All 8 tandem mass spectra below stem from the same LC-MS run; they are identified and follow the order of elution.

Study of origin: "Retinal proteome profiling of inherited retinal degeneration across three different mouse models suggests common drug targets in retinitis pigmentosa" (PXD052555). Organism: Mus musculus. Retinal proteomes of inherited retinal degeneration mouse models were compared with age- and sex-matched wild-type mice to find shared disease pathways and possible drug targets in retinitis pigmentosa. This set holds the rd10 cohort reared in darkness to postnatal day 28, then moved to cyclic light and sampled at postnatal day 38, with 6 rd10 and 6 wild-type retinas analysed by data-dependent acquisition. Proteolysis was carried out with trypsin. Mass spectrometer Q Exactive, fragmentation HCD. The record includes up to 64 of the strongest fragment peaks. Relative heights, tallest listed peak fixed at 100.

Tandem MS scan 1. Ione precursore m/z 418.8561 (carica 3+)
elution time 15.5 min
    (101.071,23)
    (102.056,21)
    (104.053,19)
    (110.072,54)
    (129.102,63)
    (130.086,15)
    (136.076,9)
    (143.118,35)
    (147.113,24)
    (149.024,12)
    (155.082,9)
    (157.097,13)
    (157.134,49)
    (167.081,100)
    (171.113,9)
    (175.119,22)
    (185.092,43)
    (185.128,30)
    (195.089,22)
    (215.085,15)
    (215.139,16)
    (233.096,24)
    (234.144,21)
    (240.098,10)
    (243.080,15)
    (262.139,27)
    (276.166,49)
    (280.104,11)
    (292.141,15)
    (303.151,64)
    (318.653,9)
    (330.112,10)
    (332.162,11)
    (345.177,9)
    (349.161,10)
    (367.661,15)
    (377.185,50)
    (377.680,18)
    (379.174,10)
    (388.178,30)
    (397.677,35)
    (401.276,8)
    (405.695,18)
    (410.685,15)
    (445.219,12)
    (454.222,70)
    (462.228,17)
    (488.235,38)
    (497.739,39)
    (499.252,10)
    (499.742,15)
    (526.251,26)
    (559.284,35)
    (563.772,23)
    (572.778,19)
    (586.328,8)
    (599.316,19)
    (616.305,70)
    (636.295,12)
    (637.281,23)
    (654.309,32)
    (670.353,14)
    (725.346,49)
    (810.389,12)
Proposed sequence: EMSPGHGPGETR
Est. probability: 99%
Mods: none | Source protein: Band 4.1-like protein 2 (Epb41l2, O70318) | Neutral mass: 1253.546 Da | Stretches of unproven order: E1-M2, G9-E10
Marked peaks: a1 at 102.06; imm M at 104.05; imm H at 110.07; y1 at 175.12; a2 at 233.10; b2-H2O at 243.08; y2 at 276.17; internal PGH at 292.14; y9+++ at 303.15; b3-H2O at 330.11; y10+++ at 332.16; internal PGHG at 349.16; y7++ at 377.19; internal SPGH at 379.17; y3-NH3 at 388.18; y8++ at 405.70; y9-H2O++ at 445.22; y9++ at 454.22; y4 at 462.23; y10++ at 497.74; y5 at 559.28; y6 at 616.31; y8 at 810.39

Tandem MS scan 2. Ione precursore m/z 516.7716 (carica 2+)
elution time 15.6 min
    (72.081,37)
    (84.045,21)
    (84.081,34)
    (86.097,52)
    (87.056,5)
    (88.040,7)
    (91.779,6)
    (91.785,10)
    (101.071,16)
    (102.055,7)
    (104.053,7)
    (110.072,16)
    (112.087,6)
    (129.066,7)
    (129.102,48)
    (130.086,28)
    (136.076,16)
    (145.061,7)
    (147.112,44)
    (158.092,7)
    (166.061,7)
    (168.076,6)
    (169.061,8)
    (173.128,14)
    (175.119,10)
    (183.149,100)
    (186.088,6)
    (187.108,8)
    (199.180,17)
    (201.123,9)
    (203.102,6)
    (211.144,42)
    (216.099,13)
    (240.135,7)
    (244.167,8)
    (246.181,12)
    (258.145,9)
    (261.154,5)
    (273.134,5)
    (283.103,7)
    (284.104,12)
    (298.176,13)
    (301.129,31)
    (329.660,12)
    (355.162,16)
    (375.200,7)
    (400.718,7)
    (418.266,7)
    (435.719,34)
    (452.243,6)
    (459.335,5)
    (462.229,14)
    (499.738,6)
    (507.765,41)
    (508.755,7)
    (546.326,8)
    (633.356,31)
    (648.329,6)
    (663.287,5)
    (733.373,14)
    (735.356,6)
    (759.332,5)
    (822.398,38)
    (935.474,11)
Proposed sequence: QGDVSQATVK
Est. probability: 95%
Mods: none | Source protein: FYVE and coiled-coil domain-containing protein 1 (Fyco1, Q8VDC1) | Neutral mass: 1031.529 Da | Stretches of unproven order: Q1-G2, D3-V4, A7-T8
Marked peaks: imm V at 72.08; imm Q-NH3 at 84.05; imm K-NH3 at 84.08; imm D at 88.04; a1 at 101.07; y1-H2O at 129.10; y1-NH3 at 130.09; y1 at 147.11; a2 at 158.09; b2-H2O at 168.08; b2-NH3 at 169.06; b2 at 186.09; y2 at 246.18; b3-H2O at 283.10; y4 at 418.27; p-H2O++ at 507.77; y5 at 546.33; y6 at 633.36
Likely interfering peptide: PLSSSVSNNK/2 at m/z 516.77, with b2 at 211.14; y2 at 261.15; b3 at 298.18; y3 at 375.20; y4 at 462.23; y6 at 648.33; y8 at 822.40; y9 at 935.47

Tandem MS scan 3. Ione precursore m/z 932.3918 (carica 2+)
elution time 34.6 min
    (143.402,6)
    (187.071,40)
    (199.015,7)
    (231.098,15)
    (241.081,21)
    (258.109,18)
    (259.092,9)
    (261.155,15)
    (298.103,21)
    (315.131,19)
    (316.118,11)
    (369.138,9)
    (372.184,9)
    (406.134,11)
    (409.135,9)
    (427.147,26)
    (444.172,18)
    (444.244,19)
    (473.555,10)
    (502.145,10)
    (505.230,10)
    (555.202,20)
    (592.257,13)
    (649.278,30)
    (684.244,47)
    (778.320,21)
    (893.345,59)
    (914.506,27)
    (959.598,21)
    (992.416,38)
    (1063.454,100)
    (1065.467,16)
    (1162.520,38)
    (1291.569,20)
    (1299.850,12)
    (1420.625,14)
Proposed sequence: EEGEQEVAVDEGSDENK
Est. probability: 99%
Mods: none | Source protein: High mobility group nucleosome-binding domain-containing protein 5 (Hmgn5, Q9JL35) | Neutral mass: 1862.769 Da | Stretches of unproven order: G3-Q5, D14-E15, N16-K17
Marked peaks: internal EG at 187.07; a2 at 231.10; b2-H2O at 241.08; internal EQ at 258.11; b2 at 259.09; y2 at 261.16; b3-H2O at 298.10; internal GEQ at 315.13; y3-H2O at 372.18; b4-H2O at 427.15; internal EGEQ at 444.17; y4 at 505.23; b5-H2O at 555.20; y5 at 592.26; y6 at 649.28; b6-H2O at 684.24; y7 at 778.32; y8 at 893.35; y9 at 992.42; y10 at 1063.45; y11 at 1162.52; y12 at 1291.57

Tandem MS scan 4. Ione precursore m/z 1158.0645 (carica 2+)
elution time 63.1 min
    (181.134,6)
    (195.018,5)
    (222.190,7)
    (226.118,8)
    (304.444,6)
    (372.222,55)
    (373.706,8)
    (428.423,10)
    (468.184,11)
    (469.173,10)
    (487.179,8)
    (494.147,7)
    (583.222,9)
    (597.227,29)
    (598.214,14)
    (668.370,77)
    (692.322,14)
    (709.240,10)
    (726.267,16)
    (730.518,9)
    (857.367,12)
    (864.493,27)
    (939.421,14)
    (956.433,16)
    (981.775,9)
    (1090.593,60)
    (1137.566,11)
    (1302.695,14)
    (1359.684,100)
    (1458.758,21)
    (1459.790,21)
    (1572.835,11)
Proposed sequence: EQGGNEELVGPDPEPVPAQPQK
Est. probability: 90%
Mods: none | Neutral mass: 2314.114 Da | Stretches of unproven order: E1-L8, G10-D12, P13-E14, P15-V16, P17-Q19, P20-K22
Marked peaks: internal QP at 226.12; y3 at 372.22; b5-H2O at 468.18; b5-NH3 at 469.17; b6-H2O at 597.23; b6-NH3 at 598.21; y6 at 668.37; b7-H2O at 726.27; b8 at 857.37; y8 at 864.49; b9-NH3 at 939.42; b9 at 956.43; y10 at 1090.59; y13 at 1359.68; y14 at 1458.76

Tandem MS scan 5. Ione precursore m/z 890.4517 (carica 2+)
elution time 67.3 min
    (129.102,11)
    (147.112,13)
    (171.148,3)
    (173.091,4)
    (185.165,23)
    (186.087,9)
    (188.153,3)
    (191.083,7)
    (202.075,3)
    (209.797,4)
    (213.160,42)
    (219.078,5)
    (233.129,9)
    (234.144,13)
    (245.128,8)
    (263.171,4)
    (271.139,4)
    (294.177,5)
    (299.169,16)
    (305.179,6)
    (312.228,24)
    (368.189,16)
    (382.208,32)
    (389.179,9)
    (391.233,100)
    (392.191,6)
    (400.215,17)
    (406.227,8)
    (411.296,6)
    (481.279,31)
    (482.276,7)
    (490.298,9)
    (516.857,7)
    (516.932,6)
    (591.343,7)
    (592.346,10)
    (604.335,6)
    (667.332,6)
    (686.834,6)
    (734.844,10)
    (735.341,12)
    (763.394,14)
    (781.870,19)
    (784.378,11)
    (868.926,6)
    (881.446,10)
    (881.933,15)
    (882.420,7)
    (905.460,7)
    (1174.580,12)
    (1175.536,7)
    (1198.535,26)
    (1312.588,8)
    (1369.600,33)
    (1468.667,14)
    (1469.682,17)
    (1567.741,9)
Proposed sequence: LVVVEFSAKWC(cam)GPC(cam)K
Est. probability: 90%
Mods: carbamidomethylation on C11 and carbamidomethylation on C14 | Source protein: Thioredoxin domain-containing protein 8 (Txndc8, Q69AB2) | Neutral mass: 1778.889 Da | Stretches of unproven order: L1-V2, E5-C14
Marked peaks: y1-H2O at 129.10; y1 at 147.11; a2 at 185.17; b2 at 213.16; b3 at 312.23; b4 at 411.30; y12++ at 734.84; y12++ iso1 at 735.34; y13++ at 784.38; p-H2O++ at 881.45; p-NH3++ at 881.93; y11 at 1369.60; y12 at 1468.67; y12 iso1 at 1469.68; y13 at 1567.74

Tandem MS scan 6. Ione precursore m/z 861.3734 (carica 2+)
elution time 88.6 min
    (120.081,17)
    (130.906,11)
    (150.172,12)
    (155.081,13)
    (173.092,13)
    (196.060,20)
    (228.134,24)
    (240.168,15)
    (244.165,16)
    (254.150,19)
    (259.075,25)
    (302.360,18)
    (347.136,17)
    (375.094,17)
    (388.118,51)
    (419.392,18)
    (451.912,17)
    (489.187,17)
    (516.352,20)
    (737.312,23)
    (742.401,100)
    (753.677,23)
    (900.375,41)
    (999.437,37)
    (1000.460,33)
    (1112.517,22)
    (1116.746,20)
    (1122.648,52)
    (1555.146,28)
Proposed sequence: EM(ox)EFGIVYSC(cam)VEDK
Est. probability: 90%
Mods: oxidation on M2 and carbamidomethylation on C10 | Source protein: Inositol monophosphatase 1 (Impa1, O55023) | Neutral mass: 1720.732 Da | Stretches of unproven order: E1-G5, S9-K14
Marked peaks: imm F at 120.08; b2-H2O at 259.08; internal SC(cam)V at 347.14; b3-H2O at 388.12; y6 at 737.31; y7 at 900.38; y8 at 999.44; y9 at 1112.52

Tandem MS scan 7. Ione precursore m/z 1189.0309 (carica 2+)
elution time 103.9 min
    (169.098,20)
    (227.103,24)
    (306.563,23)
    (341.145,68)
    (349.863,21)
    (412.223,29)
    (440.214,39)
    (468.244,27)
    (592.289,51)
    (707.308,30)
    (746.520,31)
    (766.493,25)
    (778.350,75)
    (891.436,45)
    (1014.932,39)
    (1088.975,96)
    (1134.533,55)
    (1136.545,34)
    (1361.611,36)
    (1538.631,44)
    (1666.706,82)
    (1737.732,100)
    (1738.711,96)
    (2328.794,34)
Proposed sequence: LSPENVAGAC(cam)EDGWLADC(cam)GSLR
Est. probability: 90%
Mods: carbamidomethylation on C10 and carbamidomethylation on C18 | Source protein: Rod cGMP-specific 3',5'-cyclic phosphodiesterase subunit beta (Pde6b, P23440) | Neutral mass: 2376.047 Da | Stretches of unproven order: L1-S2, P3-V6, G8-A9, C10-D12, G13-W14, C18-R22
Marked peaks: internal PE at 227.10; internal PEN at 341.15; internal PENV at 440.21; y5 at 592.29; y6 at 707.31; y7 at 778.35; y8 at 891.44; y20++ at 1088.98; y10 at 1134.53; y13 at 1538.63; y15 at 1666.71; y16 at 1737.73

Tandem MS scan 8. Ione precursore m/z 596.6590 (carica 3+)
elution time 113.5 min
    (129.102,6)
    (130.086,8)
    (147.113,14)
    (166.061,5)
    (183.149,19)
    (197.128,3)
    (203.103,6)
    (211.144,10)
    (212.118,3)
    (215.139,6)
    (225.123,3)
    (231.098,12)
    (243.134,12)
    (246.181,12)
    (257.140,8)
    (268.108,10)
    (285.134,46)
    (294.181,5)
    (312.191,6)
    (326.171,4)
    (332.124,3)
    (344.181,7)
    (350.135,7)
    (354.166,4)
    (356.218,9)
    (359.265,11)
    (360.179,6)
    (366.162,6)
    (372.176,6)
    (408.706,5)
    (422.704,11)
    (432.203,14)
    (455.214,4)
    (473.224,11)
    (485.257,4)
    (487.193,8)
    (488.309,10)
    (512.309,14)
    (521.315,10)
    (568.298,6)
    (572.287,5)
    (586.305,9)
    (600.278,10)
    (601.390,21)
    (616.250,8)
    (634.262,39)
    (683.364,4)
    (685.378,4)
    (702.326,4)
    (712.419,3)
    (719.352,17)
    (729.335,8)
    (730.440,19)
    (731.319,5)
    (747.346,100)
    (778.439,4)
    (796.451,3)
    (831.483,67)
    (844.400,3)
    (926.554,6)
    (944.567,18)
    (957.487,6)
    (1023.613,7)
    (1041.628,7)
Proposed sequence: FHFSDLPLTELELVK
Est. probability: 99%
Mods: none | Source protein: Rod cGMP-specific 3',5'-cyclic phosphodiesterase subunit alpha (Pde6a, P27664) | Neutral mass: 1786.955 Da | Stretches of unproven order: F1-H2, S4-D5
Marked peaks: y1-H2O at 129.10; y1-NH3 at 130.09; y1 at 147.11; internal LP-CO at 183.15; internal LT-H2O at 197.13; internal TE-CO at 203.10; internal LP at 211.14; internal LT at 215.14; internal EL-H2O at 225.12; internal TE at 231.10; internal EL at 243.13; y2 at 246.18; a2 at 257.14; b2 at 285.13; internal PLT-H2O at 294.18; internal PLT at 312.19; internal DLP at 326.17; internal FSD-H2O at 332.12; internal LTE at 344.18; internal FSD at 350.14; internal ELE-H2O at 354.17; internal LEL at 356.22; y3 at 359.27; internal ELE at 372.18; b7++ at 422.70; b3 at 432.20; internal TELE at 473.22; internal HFSD at 487.19; y4 at 488.31; y9-H2O++ at 512.31; y9++ at 521.32; y5 at 601.39; b5-H2O at 616.25; b5 at 634.26; internal PLTELE at 683.36; y6-H2O at 712.42; a6 at 719.35; b6-H2O at 729.34; y6 at 730.44; b6 at 747.35; y7 at 831.48; b7 at 844.40; y8-H2O at 926.55; y8 at 944.57; b8 at 957.49; y9-H2O at 1023.61; y9 at 1041.63